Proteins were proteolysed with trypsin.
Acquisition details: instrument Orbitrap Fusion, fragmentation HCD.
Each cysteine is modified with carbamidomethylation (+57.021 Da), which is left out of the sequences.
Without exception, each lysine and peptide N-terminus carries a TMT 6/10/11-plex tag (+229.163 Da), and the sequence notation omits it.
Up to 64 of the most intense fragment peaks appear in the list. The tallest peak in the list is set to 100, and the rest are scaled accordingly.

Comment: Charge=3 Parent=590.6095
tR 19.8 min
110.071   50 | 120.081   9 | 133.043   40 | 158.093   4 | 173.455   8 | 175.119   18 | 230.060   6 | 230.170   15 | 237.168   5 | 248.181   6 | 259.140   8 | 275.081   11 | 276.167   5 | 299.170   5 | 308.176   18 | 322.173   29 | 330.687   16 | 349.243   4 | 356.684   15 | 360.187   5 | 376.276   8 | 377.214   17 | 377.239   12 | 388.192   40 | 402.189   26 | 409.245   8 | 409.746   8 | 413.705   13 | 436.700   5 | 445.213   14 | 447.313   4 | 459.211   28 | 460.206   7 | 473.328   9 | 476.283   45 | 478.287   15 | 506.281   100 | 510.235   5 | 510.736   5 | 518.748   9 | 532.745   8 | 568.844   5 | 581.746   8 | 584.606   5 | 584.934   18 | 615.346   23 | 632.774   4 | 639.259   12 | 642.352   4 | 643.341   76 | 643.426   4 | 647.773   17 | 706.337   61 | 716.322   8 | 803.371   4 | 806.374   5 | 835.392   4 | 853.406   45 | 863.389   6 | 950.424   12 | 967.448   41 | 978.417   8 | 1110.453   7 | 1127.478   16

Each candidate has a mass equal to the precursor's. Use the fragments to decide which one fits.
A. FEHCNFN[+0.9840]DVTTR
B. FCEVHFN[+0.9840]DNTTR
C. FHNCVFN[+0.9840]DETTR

Answer: A

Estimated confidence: very likely
Labelled peaks: {"y1": 175.119, "y2": 276.167, "y3": 377.214, "y4": 476.283, "y6": 706.337, "y7": 853.406, "y8": 967.448, "y9": 1127.478, "y10++": 632.774, "b1": 377.239, "b2": 506.281, "b3": 643.341, "b3++": 322.173, "b4": 803.371, "b4++": 402.189, "b5++": 459.211, "b6++": 532.745, "b8++": 647.773, "y1-NH3": 158.093, "y2-NH3": 259.140, "y3-NH3": 360.187, "y7-H2O": 835.392, "y8-NH3": 950.424, "y9-NH3": 1110.453, "b7-NH3++": 581.746, "b8-NH3++": 639.259, "a1": 349.243, "a2": 478.287, "a3": 615.346, "p-H2O+++": 584.606, "p-NH3+++": 584.934, "CN internal": 275.081, "Imm-H": 110.071, "Imm-F": 120.081, "Imm-C(cam)": 133.043, "intact tag": 230.170}